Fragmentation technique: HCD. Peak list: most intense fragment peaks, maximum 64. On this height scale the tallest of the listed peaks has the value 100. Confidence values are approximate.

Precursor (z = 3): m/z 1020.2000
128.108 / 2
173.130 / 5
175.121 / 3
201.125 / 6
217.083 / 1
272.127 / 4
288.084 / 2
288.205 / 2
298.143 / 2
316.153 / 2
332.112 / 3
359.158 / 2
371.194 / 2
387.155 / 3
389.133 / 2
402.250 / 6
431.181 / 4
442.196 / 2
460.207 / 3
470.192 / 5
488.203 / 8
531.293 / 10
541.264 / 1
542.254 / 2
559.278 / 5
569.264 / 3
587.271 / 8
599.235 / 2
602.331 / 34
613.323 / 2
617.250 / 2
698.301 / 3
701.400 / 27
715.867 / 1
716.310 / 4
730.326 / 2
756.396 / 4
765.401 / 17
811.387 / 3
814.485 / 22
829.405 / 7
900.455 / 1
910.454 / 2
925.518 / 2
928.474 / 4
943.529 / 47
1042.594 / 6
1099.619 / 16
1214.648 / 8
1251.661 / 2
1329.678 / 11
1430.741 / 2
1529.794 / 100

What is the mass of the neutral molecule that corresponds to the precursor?
3057.578 Da [(m/z − 1.00728) × 3].

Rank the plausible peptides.
  SLPNLTALSLSGC[+57.0215]SKVTDDGVELVAENLR: confident

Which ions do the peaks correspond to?
* 173.13 = a2
* 175.12 = y1
* 201.13 = b2
* 217.08 = int. TD
* 272.13 = int. DGV
* 288.08 = int. DDG
* 288.21 = y2
* 298.14 = int. VTD-H2O
* 316.15 = int. VTD
* 332.11 = int. TDD
* 387.16 = int. DDGV
* 389.13 = int. TDDG
* 402.25 = y3
* 431.18 = int. VTDD
* 531.29 = y4
* 602.33 = y5
* 701.40 = y6
* 715.87 = y13 2+
* 814.49 = y7
* 925.52 = y8-H2O
* 943.53 = y8
* 1042.59 = y9
* 1099.62 = y10
* 1214.65 = y11
* 1329.68 = y12
* 1529.79 = precursor 2+